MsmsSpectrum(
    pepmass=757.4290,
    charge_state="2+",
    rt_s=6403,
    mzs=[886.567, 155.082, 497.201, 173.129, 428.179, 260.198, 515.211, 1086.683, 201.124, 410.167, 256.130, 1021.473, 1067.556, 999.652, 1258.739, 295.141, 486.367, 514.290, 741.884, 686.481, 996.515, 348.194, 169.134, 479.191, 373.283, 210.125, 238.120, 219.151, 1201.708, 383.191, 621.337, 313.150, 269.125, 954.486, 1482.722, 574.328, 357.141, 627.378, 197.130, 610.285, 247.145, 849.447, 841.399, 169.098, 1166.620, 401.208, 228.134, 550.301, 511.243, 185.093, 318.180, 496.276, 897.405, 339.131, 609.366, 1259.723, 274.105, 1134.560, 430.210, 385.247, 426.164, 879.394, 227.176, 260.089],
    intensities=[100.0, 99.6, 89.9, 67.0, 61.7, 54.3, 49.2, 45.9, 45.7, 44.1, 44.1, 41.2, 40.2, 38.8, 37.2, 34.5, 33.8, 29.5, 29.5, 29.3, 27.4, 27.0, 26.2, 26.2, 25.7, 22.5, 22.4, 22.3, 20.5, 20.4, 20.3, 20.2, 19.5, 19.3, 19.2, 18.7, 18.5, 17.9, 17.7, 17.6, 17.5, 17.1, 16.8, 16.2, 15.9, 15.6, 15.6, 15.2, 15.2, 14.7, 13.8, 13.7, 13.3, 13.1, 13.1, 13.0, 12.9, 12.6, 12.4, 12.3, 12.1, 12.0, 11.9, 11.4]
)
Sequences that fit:
#1 [Delta:H(2)C(2)]-AGTGDSIEASILILK (probable)
Calculated mass: 1512.8399 Da
Precursor error: +2.3 ppm
Matched intensity: 59%
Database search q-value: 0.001
Order not fixed by the main ion series: A1-G2, E8-A9, S10-I11, L14-K15
What each peak is: b2+ = 155.082; SI-CO internal = 173.129; SI internal = 201.124; IL internal = 227.176; a3+ = 228.134; b3-H2O+ = 238.120; b3+ = 256.130; GDS internal = 260.089; y2+ = 260.198; TGD internal = 274.105; b4-H2O+ = 295.141; b4+ = 313.150; y3+ = 373.283; ASIL internal = 385.247; b5-H2O+ = 410.167; b5+ = 428.179; y4+ = 486.367; b6-H2O+ = 497.201; b6+ = 515.211; b7-H2O+ = 610.285; y6+ = 686.481; y8+ = 886.567; b10-H2O+ = 897.405; y9+ = 999.652; y10+ = 1086.683; y11+ = 1201.708; y12+ = 1258.739

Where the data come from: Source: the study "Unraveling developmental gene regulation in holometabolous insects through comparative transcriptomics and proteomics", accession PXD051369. The sample was obtained from Bombyx mori. Experimental condition: material: whole animal; time: pupa, day 3 post-pupation; stage: pupa. The digest was prepared with trypsin. Instrument: Orbitrap Exploris 480; fragmentation: HCD.